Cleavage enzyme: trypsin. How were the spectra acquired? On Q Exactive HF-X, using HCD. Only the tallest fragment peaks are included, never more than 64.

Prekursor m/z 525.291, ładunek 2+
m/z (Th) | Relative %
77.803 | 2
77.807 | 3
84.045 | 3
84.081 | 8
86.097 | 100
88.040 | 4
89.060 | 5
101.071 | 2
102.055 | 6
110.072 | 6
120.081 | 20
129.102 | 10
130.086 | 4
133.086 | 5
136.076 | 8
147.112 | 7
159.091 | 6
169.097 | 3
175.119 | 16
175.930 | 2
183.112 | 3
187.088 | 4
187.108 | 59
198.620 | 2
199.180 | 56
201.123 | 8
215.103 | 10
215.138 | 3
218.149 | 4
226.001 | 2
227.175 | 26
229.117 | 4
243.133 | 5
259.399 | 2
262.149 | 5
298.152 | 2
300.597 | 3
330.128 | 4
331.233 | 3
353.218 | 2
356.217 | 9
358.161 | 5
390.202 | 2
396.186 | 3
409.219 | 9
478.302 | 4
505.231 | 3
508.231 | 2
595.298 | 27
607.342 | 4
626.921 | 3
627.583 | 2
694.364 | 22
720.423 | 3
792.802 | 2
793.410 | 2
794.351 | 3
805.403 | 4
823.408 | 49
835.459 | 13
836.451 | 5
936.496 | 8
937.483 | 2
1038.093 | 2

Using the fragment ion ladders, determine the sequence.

Precursor at m/z 525.291 and 2+, hence neutral mass 1048.567 Da.

We read the y series from the C-terminus, starting from water plus a proton (19.018):
y1 175.119: +156.101 = R
y2 262.149: +87.030 = S
y3 409.219: +147.070 = F
y4 595.298: +186.079 = W
y5 694.364: +99.066 = V
y6 823.408: +129.044 = E
y7 936.496: +113.088 = L/I
Delta (MH+ - last y): 113.08 = L/I

The b series is read from the N-terminus and starts from a proton (1.007):
b2 227.175: +226.168 = possibly L/I + L/I
b3 356.217: +129.042 = E

So the match is LLEVWFSR, and its mass works out to 1048.571 Da. The mass differences alone cannot distinguish L from I.

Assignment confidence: very strong
Peak labels: y1 175.119 | y2 262.149 | y3 409.219 | y4 595.298 | y4++ 298.152 | y5 694.364 | y6 823.408 | y7 936.496 | b2 227.175 | b3 356.217 | y6-H2O 805.403 | a2 199.180 | internal-EV-CO 201.123 | internal-LE-CO 215.138 | internal-EV 229.117 | internal-LE 243.133 | imm E-H2O 84.045 | imm L/I 86.097 | imm E 102.055 | imm F 120.081 | imm W 159.091